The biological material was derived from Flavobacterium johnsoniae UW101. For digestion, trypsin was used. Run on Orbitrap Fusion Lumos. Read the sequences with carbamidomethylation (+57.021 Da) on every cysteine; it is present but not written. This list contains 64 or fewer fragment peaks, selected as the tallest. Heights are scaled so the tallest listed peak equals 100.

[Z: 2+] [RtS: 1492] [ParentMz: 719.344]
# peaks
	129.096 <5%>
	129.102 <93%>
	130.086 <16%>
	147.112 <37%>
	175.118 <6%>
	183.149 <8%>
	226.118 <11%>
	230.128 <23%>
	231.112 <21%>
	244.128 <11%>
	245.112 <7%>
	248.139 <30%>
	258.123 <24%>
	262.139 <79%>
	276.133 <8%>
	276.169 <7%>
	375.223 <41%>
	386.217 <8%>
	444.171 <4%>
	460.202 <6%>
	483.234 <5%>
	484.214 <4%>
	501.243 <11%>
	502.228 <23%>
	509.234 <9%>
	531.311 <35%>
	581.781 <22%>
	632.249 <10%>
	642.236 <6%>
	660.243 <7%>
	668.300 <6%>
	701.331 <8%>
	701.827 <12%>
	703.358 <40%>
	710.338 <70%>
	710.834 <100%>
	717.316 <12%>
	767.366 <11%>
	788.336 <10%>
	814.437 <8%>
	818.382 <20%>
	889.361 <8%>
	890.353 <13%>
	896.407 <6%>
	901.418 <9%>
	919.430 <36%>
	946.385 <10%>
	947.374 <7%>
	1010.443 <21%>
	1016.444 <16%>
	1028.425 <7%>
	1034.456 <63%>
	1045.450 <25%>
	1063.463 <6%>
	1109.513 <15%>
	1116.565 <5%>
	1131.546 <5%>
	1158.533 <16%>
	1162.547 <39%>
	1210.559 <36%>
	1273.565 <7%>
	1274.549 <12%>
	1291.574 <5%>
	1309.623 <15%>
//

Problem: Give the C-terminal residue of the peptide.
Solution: Residue: lysine (K).

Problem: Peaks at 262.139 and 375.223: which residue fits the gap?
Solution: Gap: 113.084 | Match: leucine or isoleucine (L/I) | Residue mass: 113.084

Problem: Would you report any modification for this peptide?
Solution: None to report.

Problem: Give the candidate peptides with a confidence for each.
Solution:
1. QFKDTDGDGVIDK: 0.99

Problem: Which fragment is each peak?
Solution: 129.102 y(1)-H2O, 130.086 y(1)-NH3, 147.112 y(1), 244.128 y(2)-H2O, 245.112 y(2)-NH3, 248.139 a(2), 258.123 b(2)-H2O, 262.139 y(2), 276.133 b(2), 276.169 internal FK, 375.223 y(3), 386.217 b(3)-H2O, 460.202 internal KDTD, 501.243 b(4)-H2O, 502.228 b(4)-NH3, 531.311 y(5), 581.781 y(11)^2, 703.358 y(7), 710.338 prec-H2O^2, 710.834 prec-NH3^2, 717.316 b(6)-H2O, 818.382 y(8), 889.361 b(8)-H2O, 890.353 b(8)-NH3, 901.418 y(9)-H2O, 919.430 y(9), 946.385 b(9)-H2O, 947.374 b(9)-NH3, 1016.444 y(10)-H2O, 1034.456 y(10), 1045.450 b(10)-H2O, 1063.463 b(10), 1158.533 b(11)-H2O, 1162.547 y(11), 1273.565 b(12)-H2O, 1274.549 b(12)-NH3, 1291.574 b(12), 1309.623 y(12)
Further peaks fit a co-eluting peptide: KVTVNEVNYTDR/2 at m/z 719.37, with 175.118 y(1), 668.300 y(5), 767.366 y(6), 896.407 y(7), 1010.443 y(8), 1109.513 y(9), 1210.559 y(10)